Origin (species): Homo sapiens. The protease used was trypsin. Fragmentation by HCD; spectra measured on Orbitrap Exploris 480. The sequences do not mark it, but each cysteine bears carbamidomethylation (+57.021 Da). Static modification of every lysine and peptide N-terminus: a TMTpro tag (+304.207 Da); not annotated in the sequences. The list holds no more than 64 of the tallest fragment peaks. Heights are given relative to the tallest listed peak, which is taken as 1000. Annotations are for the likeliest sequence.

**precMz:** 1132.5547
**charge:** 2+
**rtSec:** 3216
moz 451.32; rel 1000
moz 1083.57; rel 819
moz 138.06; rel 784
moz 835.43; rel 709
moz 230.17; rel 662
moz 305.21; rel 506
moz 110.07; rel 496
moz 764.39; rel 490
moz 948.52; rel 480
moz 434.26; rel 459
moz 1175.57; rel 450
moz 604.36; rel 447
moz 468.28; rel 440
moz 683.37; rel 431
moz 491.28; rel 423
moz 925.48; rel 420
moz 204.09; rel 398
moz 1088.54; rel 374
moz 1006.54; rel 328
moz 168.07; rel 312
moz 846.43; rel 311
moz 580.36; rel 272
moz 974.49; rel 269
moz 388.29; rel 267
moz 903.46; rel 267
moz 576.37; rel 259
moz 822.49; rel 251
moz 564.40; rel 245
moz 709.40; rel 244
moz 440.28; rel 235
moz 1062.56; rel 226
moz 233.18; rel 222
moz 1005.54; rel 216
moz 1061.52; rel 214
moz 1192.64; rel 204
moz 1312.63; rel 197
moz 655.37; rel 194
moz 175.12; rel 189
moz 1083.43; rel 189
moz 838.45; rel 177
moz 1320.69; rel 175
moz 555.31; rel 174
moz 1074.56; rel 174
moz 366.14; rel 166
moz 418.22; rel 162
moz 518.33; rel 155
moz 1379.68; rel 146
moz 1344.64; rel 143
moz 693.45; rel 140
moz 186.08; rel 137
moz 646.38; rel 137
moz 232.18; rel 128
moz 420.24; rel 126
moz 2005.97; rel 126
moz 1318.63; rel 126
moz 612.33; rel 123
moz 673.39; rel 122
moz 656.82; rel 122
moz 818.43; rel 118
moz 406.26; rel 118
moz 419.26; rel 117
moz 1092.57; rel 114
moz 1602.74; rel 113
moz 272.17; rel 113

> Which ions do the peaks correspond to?
m/z 451.32: y1
m/z 564.40: y2
m/z 693.45: y3
m/z 822.49: y4
m/z 468.28: b1
m/z 555.31: b2
m/z 612.33: b3
m/z 683.37: b4
m/z 846.43: b5
m/z 903.46: b6
m/z 974.49: b7
m/z 1061.52: b8
m/z 1006.54: y6-H3PO4
m/z 1192.64: y8-H3PO4
m/z 1320.69: y10-H3PO4
m/z 1344.64: b11-H3PO4
m/z 1602.74: b13-H3PO4
m/z 440.28: a1
m/z 655.37: a4
m/z 818.43: a5
m/z 1083.57: p-H3PO4++
m/z 305.21: cleaved tag

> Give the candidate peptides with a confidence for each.
YSGAYGASVS[Phospho]DEELK (98%)

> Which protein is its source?
MICOS complex subunit MIC19 (CHCHD3, Q9NX63), residues 49 to 63.

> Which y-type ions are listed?
y1, y2, y3 and y4.